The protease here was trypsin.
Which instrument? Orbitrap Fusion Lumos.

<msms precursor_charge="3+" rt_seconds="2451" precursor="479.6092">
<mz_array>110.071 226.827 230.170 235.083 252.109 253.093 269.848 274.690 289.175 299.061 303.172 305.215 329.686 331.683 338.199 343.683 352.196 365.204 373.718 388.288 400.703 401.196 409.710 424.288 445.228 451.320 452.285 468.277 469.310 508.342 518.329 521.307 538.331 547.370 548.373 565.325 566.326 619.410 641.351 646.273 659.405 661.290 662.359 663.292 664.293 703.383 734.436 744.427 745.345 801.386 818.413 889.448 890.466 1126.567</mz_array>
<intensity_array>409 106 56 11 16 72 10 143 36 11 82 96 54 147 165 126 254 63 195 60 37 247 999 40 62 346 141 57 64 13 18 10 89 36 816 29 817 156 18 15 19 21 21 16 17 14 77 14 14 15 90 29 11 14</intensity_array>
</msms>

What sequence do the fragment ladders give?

The precursor at m/z 479.6092 with charge 3+ has a neutral mass of 1435.806 Da.

The y series goes from the C-terminus, and its starting value is water plus a proton (19.018):
y1 451.320: +432.302 = K(+304.21)
y2 548.373: +97.053 = P
y3 619.410: +71.037 = A
y4 734.436: +115.026 = D
How far from the last y ion to MH+? 702.38 = unidentified residues

b ladder, starting at 1.007 for a proton, read from the N-terminus:
b1 452.285: +451.278 = F with the terminal +304.21
b2 566.326: +114.041 = N
b3 703.383: +137.057 = H
b4 818.413: +115.030 = D
b5 889.448: +71.035 = A
Taking water and the last b ion from MH+ leaves 529.35 = a mass that would fit K(+304.21) + P

This spectrum was matched to (+304.21)-FNHDAPK(+304.21), which has a computed mass of 1435.807 Da.

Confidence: 0.99
Identified fragments:
y1+	451.320
y2+	548.373
y2++	274.690
y3+	619.410
y4+	734.436
b1+	452.285
b2+	566.326
b3+	703.383
b3++	352.196
b4+	818.413
b4++	409.710
b5+	889.448
b5++	445.228
b3-NH3++	343.683
b4-NH3+	801.386
b4-H2O++	400.703
b4-NH3++	401.196
a1+	424.288
a2+	538.331
NH internal	252.109
HD internal	253.093
H immonium	110.071
whole tag	305.215